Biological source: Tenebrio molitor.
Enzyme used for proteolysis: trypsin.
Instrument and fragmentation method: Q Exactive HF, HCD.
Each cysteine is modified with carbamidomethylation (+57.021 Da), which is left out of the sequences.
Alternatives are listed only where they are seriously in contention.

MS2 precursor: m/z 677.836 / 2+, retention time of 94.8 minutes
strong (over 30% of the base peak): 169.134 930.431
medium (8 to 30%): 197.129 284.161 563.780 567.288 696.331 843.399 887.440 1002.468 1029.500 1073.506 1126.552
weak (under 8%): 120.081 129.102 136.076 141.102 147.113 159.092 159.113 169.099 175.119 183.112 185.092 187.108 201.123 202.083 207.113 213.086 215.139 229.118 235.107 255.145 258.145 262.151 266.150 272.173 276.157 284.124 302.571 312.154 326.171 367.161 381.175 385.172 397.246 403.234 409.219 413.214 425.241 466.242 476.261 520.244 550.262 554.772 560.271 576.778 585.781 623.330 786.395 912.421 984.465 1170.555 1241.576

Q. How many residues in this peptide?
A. Number of residues: 12.

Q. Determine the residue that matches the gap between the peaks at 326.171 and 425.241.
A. gap=99.070; residue=valine (V); residue mass=99.068

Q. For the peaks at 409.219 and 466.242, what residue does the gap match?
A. The gap is 57.023, which matches glycine (G), residue mass 57.021.

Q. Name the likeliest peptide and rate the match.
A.
1. LDPVSFETGFSR | very high

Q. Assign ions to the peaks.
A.
| m/z | ion |
|---|---|
| 120.081 | imm(F) |
| 159.113 | internal VS-CO |
| 169.099 | internal VS-H2O |
| 169.134 | internal PV-CO |
| 175.119 | y1+ |
| 185.092 | internal DP-CO |
| 187.108 | internal VS |
| 197.129 | internal PV |
| 201.123 | a2+ |
| 207.113 | internal SF-CO |
| 213.086 | internal DP |
| 229.118 | b2+ |
| 235.107 | internal SF |
| 262.151 | y2+ |
| 266.150 | internal PVS-H2O |
| 284.161 | internal PVS |
| 312.154 | internal DPV |
| 326.171 | b3+ |
| 397.246 | a4+ |
| 409.219 | y3+ |
| 425.241 | b4+ |
| 466.242 | y4+ |
| 550.262 | y5-NH3+ |
| 554.772 | y10-H2O++ |
| 560.271 | internal PVSFE |
| 563.780 | y10++ |
| 567.288 | y5+ |
| 696.331 | y6+ |
| 843.399 | y7+ |
| 912.421 | y8-H2O+ |
| 930.431 | y8+ |
| 1029.500 | y9+ |
| 1126.552 | y10+ |
| 1241.576 | y11+ |

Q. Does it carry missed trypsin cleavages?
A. No missed sites.

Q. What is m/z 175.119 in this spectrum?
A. At m/z 175.119: y1+, corresponding to the last residue (R), charge 1+.

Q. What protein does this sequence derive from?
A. Apolipophorin (GEV33_014302, A0A8J6LD42), residues 1758 to 1769.

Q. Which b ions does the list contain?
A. b2, b3 and b4.